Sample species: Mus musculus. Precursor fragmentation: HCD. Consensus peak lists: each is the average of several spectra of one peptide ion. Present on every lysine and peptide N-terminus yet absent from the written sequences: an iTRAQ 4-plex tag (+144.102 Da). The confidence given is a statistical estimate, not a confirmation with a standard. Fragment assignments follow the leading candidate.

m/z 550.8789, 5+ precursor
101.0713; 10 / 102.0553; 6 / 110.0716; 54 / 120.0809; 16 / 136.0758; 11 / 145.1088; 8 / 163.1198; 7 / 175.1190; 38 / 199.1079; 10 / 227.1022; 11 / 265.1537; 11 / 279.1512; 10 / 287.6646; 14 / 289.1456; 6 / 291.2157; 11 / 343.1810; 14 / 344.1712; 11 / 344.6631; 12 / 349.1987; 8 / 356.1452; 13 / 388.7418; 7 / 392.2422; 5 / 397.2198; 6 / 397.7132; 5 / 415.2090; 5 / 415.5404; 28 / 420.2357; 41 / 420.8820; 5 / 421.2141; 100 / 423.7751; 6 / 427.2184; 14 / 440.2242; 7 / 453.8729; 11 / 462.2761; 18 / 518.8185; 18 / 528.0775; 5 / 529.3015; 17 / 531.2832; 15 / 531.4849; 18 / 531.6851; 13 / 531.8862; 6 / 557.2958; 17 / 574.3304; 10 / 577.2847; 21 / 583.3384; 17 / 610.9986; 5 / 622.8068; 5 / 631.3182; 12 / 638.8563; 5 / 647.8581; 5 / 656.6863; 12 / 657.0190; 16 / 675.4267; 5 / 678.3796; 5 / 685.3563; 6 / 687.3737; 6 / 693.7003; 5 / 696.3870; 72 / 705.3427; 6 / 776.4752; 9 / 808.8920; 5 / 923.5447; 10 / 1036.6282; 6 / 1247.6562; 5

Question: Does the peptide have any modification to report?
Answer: The answer is yes: phosphorylation on S7.

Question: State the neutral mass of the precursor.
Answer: From (m/z − 1.00728) × 5 we get 2749.358 Da.

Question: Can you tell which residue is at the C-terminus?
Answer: Arginine [R].

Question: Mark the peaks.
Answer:
- y1 +R, 175.1190
- y4 +KLD, 675.4267
- y5 +T, 776.4752
- y5^2, 388.7418
- y6 +F, 923.5447
- y6^2, 462.2761
- y7 +L, 1036.6282
- y7^2, 518.8185
- y8^2 +E, 583.3384
- y9^2 +E, 647.8581
- y10^2 +P, 696.3870
- b2 +GF, 349.1987
- b3 +A, 420.2357
- b4 +H, 557.2958
- b4^2, 279.1512
- b5 +Q, 685.3563
- b5^2, 343.1810
- b10^3, 453.8729
- y8-H2O^2, 574.3304
- y9-H2O^2, 638.8563
- b10-H3PO4^2, 631.3182
- b13-H3PO4^2, 808.8920
- a3, 392.2422
- a4, 529.3015
- prec-H3PO4^5, 531.2832
- int. PE-CO, 199.1079
- int. PE, 227.1022
- int. PEE, 356.1452
- immonium Q, 101.0713
- immonium E, 102.0553
- immonium H, 110.0716
- immonium F, 120.0809
- tag ion, 145.1088
- prec-H3PO4^5 iso1, 531.4849
- prec-H3PO4^5 iso2, 531.6851
- prec-H3PO4^5 iso3, 531.8862

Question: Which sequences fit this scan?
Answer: GFAHQHS(+79.97)RVDPEELFTKLDR
Assignment confidence: 99%

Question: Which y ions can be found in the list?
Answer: y1, y4, y5, y6, y7, y8, y9 and y10.

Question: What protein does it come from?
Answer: Serine/threonine-protein kinase 25 (Stk25, Q9Z2W1), residues 6 to 25.

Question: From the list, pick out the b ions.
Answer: b2, b3, b4, b5 and b10.

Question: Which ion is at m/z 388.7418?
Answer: The peak at m/z 388.7418 belongs to y5^2, i.e. the last 5 residues (TKLDR), charge 2+.